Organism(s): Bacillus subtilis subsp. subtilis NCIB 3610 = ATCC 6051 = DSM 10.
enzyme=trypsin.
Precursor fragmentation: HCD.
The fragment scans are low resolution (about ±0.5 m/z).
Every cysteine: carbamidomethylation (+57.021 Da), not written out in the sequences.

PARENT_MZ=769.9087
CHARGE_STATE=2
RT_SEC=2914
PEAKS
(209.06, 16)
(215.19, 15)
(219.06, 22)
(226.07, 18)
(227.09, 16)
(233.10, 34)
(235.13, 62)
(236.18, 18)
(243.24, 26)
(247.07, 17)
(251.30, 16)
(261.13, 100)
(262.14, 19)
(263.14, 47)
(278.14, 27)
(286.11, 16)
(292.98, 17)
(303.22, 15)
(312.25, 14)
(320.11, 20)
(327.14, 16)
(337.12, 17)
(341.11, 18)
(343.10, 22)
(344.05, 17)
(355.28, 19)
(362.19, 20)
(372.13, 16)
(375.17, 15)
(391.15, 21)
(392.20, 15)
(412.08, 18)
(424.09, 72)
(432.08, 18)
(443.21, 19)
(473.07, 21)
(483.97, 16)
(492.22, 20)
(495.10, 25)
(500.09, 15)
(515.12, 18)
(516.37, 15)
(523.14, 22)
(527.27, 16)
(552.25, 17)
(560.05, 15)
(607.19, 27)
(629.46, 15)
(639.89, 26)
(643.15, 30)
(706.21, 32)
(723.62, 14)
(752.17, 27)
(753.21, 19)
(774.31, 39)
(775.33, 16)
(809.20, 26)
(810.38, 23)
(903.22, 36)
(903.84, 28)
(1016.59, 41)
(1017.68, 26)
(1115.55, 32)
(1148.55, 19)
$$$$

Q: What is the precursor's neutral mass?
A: In daltons, 1537.803, from (m/z − 1.00728) × 2.

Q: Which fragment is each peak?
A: y2 +RK (303.22) | y6 (774.31) | y7 +E (903.22) | y8 +I (1016.59) | y9 +V (1115.55) | y10^2+ +Y (639.89) | b2 +ME (261.13) | b3 +Y (424.09) | b4 +V (523.14) | y2-NH3 (286.11) | a2 (233.10) | a4 (495.10) | y6 isotope (775.33) | y8 isotope (1017.68)

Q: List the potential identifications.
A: MEYVIEMLNIRK, 0.99

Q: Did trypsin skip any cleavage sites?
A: 1 altogether: after R11.

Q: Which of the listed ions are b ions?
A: b2, b3 and b4.

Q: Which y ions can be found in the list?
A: y2, y6, y7, y8, y9 and y10.

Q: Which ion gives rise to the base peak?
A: The ion observed at m/z 261.13 is b2. It represents the first 2 residues (ME), charge 1+.